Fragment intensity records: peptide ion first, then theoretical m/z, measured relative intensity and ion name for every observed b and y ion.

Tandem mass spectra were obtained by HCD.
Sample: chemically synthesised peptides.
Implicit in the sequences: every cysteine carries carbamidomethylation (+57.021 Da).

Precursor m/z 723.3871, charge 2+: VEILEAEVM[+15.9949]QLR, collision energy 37
175.1190 14 y1
229.1183 100 b2
288.2030 4 y2
342.2024 23 b3
416.2616 7 y3
455.2864 2 b4
563.2970 7 y4
655.3661 2 b6
662.3654 7 y5
791.4080 8 y6
862.4451 17 y7
991.4877 18 y8
1104.5718 11 y9
1217.6559 3 y10

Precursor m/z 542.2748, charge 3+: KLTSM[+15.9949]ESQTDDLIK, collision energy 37
147.1128 66 y1
187.1441 2 y3(2+)
242.1863 27 b2
260.1969 49 y2
289.1544 5 b5(2+)
343.2340 25 b3
352.6949 2 y6(2+)
353.6756 5 b6(2+)
373.2809 27 y3
397.1917 5 b7(2+)
430.2660 33 b4
488.3079 37 y4
511.7448 1 b9(2+)
577.3014 34 b5
603.3348 43 y5
704.3825 100 y6
706.3440 37 b6
793.3760 10 b7
832.4411 26 y7
919.4731 15 y8
921.4346 5 b8
1048.5157 3 y9
1252.5361 2 b11

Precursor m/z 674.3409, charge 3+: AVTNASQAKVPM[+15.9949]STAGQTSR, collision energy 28
171.1128 26 b2
272.1605 11 b3
363.1987 2 y3
386.2034 5 b4
457.2405 16 b5
491.2572 2 y4
526.2455 100 y10(2+)
544.2725 3 b6
548.2787 17 y5
575.7797 6 y11(2+)
607.8135 3 b12(2+)
619.3158 17 y6
639.8271 13 y12(2+)
651.3295 2 b13(2+)
672.3311 2 b7
675.3457 27 y13(2+)
720.3635 8 y7
739.3750 17 y14(2+)
743.3682 5 b8
765.8827 2 b16(2+)
782.8911 80 y15(2+)
807.3955 18 y8
818.4096 43 y16(2+)
871.4632 5 b9
875.4310 35 y17(2+)
925.9549 56 y18(2+)
954.4309 5 y9
970.5316 26 b10
1051.4836 44 y10
1150.5521 6 y11

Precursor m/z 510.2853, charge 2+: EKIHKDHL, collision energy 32
258.1448 14 b2
269.1608 29 y2
325.1745 16 y5(2+)
371.2289 33 b3
381.7165 11 y6(2+)
384.1878 34 y3
444.7379 64 b7(2+)
445.7640 18 y7(2+)
508.2878 11 b4
512.2827 41 y4
649.3416 100 y5
762.4257 59 y6
888.4686 10 b7

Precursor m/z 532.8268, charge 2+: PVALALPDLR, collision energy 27
175.1190 2 y1
197.1284 53 b2
268.1656 53 b3
288.2030 51 y2
381.2496 23 b4
452.2867 26 b5
500.2827 33 y4
565.3708 17 b6
613.3668 29 y5
684.4039 58 y6
777.4505 7 b8
797.4880 31 y7
868.5251 100 y8
967.5935 10 y9